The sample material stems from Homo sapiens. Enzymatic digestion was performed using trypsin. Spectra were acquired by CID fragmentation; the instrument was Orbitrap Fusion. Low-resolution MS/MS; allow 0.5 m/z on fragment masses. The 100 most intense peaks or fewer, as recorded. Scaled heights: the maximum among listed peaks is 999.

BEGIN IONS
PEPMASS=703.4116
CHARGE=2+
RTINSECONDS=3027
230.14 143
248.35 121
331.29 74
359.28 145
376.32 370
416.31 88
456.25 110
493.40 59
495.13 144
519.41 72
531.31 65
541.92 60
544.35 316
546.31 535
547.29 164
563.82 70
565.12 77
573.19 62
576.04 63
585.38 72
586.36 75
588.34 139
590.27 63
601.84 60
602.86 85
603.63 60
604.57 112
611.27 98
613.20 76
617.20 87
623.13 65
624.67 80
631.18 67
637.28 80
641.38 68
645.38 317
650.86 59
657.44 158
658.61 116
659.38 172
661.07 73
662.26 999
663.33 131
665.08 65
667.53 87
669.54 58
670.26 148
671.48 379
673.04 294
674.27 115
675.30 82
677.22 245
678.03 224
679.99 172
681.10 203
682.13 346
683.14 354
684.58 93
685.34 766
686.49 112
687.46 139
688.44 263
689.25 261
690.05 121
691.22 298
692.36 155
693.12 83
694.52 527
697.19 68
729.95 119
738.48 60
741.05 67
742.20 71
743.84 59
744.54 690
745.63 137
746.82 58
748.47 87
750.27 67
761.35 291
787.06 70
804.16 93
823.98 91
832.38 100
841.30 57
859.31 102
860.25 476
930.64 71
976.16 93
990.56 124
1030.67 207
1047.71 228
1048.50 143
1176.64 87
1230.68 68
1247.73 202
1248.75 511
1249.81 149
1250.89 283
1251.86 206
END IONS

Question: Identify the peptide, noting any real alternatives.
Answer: (+229.16)-EGMDVVK(+42.01)K(+229.16) (99%)

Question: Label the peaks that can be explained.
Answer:
y1 376.32
y2 546.31
y3 645.38
y4 744.54
y6 990.56
y7 1047.71
b1 359.28
b2 416.31
b4 662.26
b5 761.35
b6 860.25
b7 1030.67
a1 331.29
a3 519.41
precursor-H2O^2+ 694.52
b4 iso1 663.33
y4 iso1 745.63

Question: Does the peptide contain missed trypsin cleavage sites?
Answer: Missed sites: 0.

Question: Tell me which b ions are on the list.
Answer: b1, b2, b4, b5, b6 and b7.

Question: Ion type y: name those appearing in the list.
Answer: y1, y2, y3, y4, y6 and y7.

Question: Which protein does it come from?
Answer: Peptidyl-prolyl cis-trans isomerase F, mitochondrial (PPIF, P30405), residues 176 to 183.